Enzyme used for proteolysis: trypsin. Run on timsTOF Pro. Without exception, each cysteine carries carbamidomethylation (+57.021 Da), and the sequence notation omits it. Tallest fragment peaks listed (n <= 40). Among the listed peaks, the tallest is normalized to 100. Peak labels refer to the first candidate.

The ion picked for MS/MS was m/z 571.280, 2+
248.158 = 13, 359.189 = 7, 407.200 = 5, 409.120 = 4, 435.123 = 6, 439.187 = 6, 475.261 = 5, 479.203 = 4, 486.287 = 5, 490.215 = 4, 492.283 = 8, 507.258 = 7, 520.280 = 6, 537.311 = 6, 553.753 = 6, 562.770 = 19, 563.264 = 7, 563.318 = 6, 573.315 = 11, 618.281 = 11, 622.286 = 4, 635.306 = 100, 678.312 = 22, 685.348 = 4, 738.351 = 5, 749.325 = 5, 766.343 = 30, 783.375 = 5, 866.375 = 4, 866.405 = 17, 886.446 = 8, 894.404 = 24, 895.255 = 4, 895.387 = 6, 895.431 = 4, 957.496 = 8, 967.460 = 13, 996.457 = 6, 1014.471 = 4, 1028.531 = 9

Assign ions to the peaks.
248.158 y2 +TK | 507.258 y4 +MQ | 622.286 y5 +D | 407.200 b3 +RYS | 520.280 b4 +L | 635.306 b5 +D | 766.343 b6 +M | 894.404 b7 +Q | 359.189 y3-17 | 967.460 y8-18 | 618.281 b5-17 | 749.325 b6-17 | 439.187 b7-17(2+) | 738.351 a6 | 866.405 a7 | 562.770 precursor-17(2+)

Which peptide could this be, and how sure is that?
{"RYSLDMQTK": "99%"}

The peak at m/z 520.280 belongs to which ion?
m/z 520.280 is assigned as b4, that is, the first 4 residues (RYSL), charge 1+.

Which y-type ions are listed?
y2, y4 and y5.